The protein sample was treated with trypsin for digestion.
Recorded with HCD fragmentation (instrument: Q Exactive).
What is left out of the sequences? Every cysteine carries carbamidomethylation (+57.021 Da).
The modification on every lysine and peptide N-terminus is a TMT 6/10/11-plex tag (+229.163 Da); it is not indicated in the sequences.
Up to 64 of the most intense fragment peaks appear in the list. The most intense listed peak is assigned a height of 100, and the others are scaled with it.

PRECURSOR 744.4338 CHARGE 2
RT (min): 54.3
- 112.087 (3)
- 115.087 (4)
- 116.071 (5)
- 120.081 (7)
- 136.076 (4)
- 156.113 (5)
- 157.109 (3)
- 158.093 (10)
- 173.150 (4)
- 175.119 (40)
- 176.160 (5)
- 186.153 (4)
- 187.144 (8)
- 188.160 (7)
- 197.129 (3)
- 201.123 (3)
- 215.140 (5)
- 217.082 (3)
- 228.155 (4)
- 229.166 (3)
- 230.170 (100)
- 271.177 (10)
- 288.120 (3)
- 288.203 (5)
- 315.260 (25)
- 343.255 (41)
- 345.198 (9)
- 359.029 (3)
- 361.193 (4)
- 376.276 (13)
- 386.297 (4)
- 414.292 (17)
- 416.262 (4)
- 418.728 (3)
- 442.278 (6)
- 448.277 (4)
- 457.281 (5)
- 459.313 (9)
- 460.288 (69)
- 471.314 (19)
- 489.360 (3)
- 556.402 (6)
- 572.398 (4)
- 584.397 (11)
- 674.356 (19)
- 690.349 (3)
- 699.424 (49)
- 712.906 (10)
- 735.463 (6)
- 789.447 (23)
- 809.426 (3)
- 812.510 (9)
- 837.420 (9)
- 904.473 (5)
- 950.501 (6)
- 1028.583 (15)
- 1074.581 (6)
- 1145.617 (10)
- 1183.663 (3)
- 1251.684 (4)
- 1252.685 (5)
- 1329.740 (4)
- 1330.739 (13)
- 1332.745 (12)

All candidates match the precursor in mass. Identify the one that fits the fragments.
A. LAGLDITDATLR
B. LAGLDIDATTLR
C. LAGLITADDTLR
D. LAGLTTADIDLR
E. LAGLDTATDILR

Candidate A: LAGLDITDATLR. Matched ions (b and y): 14 for A, 12 for B, 10 for C, 9 for D and 11 for E.

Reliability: 99%
Fragment matches: imm. R-NH3 112.087; y1-H2O 157.109; y1-NH3 158.093; y1 175.119; int(IT-CO) 187.144; int(IT-H2O) 197.129; int(IT) 215.140; int(TD) 217.082; whole tag 230.170; y2-NH3 271.177; int(TDA) 288.120; y2 288.203; a1 315.260; b1 343.255; a2 386.297; b2 414.292; y4-H2O 442.278; y4 460.288; b3 471.314; a4 556.402; b4 584.397; b5 699.424; y7 789.447; b6 812.510; y8 904.473; b8 1028.583; y10 1074.581; y11 1145.617